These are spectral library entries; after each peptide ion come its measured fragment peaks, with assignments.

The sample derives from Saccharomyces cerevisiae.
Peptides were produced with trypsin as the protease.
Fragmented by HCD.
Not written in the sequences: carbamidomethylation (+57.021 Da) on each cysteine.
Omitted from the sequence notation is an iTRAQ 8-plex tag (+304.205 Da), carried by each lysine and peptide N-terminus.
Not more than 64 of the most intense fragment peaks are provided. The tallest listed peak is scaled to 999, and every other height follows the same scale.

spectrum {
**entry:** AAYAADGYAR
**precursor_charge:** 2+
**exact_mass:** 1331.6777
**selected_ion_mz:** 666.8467
126.128/206;
127.125/190;
128.128/223;
128.134/219;
129.138/243;
130.135/232;
130.141/247;
132.141/231;
132.148/271;
133.145/236;
136.076/216 imm Y;
158.092/70 y1-NH3;
173.467/24;
173.473/36;
175.119/302 y1;
186.124/23;
193.097/65 int(GY-CO);
207.113/47 int(AY-CO);
221.092/65 int(GY);
229.129/150 y2-NH3;
230.170/38;
235.108/80 int(AY);
246.156/41 y2;
261.123/25;
292.129/39 int(GYA);
305.214/47 tag ion;
306.145/63 int(AYA);
315.130/19 int(AADG);
336.119/33 int(DGY);
348.256/54 a1;
361.151/30;
376.251/125 b1;
392.193/39 y3-NH3;
407.156/32 int(ADGY);
421.172/19 int(YAAD);
431.204/41;
432.188/20;
447.289/116 b2;
449.214/52 y4-NH3;
450.198/39;
466.241/999 y4;
478.193/23;
564.241/42 y5-NH3;
581.268/36 y5;
582.357/30 a3;
610.352/120 b3;
652.305/26 y6;
681.389/107 b4;
723.342/35 y7;
752.426/23 b5;
867.453/44 b6;
886.404/30 y8;
924.474/52 b7;
957.441/33 y9;
1103.522/24;
1154.526/37;
1157.536/19;
1158.539/26;
1159.541/26;
1160.542/32;
1171.549/105;
1172.548/162;
1175.559/103;
1177.567/130
}
ID confidence: 0.99